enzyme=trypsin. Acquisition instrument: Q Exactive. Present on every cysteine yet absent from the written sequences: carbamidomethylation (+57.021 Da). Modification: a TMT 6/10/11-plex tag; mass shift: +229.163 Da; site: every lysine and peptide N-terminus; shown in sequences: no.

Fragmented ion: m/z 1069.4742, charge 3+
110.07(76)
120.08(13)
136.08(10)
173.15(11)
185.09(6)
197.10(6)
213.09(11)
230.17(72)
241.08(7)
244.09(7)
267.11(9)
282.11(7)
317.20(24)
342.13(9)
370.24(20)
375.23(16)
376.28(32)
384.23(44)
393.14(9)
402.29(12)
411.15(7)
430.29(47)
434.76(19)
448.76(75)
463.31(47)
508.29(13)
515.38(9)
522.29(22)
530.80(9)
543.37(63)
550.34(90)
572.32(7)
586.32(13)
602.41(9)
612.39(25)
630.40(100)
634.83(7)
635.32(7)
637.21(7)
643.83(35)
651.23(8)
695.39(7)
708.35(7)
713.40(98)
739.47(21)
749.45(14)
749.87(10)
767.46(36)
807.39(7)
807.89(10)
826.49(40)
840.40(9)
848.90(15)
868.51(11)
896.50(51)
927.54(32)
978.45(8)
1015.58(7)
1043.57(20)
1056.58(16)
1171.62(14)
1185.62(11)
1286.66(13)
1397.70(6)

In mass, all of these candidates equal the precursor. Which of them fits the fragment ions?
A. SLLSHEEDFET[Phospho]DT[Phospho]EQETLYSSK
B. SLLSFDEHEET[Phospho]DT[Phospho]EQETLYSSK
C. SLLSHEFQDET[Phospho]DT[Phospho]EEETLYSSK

C fits best. The b and y ion matches total 15 for A, 11 for B and 23 for C.

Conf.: high, 99%
Fragment matches:
y1 376.28
y2 463.31
y3 550.34
y4 713.40
y5 826.49
y6 927.54
y7 1056.58
y8 1185.62
b1 317.20
b2 430.29
b3 543.37
b4 630.40
b5 767.46
b5++ 384.23
b6 896.50
b6++ 448.76
b7 1043.57
b7++ 522.29
b8 1171.62
b8++ 586.32
b9 1286.66
b9++ 643.83
b10++ 708.35
y4-H2O 695.39
b4-H2O 612.39
b5-H2O 749.45
b5-H2O++ 375.23
b9-H2O++ 634.83
b9-NH3++ 635.32
b11-H3PO4++ 749.87
b12-H3PO4++ 807.39
a2 402.29
a3 515.38
a4 602.41
a5 739.47
a6 868.51
a7 1015.58
internal-QD 244.09
internal-HE 267.11
imm H 110.07
imm F 120.08
imm Y 136.08
cleaved tag 230.17
b12-H3PO4++ M+1 807.89